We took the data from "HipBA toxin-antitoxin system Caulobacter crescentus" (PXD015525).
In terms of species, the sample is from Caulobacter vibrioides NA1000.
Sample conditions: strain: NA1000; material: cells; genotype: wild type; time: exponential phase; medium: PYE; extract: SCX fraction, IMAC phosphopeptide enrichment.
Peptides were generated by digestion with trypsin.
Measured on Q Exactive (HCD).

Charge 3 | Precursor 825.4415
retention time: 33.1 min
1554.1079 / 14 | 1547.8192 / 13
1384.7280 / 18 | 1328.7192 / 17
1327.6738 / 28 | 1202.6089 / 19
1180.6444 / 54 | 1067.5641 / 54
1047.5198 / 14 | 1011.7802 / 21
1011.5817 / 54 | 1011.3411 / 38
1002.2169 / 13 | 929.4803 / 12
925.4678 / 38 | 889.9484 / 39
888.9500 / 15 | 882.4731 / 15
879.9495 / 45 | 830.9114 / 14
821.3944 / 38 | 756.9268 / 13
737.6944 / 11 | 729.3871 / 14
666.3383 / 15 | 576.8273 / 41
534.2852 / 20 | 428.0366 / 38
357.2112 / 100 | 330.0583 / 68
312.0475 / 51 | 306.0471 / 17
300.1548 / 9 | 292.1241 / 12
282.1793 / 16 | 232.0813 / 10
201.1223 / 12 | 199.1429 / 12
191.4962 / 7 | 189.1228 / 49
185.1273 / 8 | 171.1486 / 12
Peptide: VVFLHTGGAQGLFGYQTVLEPALG, 90%
Elemental formula: C116H176N28O32 | Mass error: +0.9 ppm | Share of listed intensity explained: 39% | From protein: D-cysteine desulfhydrase (CCNA_02112, A0A0H3CB47) | Residues: 310-333 | Measured neutral mass: 2473.303 Da | Residues whose order the peaks leave open: F3-A9, Q10-G11, F13-G14, Q16-T17, V18-E20, P21-A22, L23-G24
Interpreted peaks: [(171.1486, "a2"), (189.1228, "y2"), (199.1429, "b2"), (282.1793, "int PAL"), (357.2112, "y4"), (534.2852, "b11++"), (879.9495, "b17-H2O++"), (882.4731, "b9"), (888.9500, "b17++"), (929.4803, "b18-H2O++"), (1067.5641, "b11"), (1180.6444, "b12"), (1384.7280, "b14"), (1547.8192, "b15")]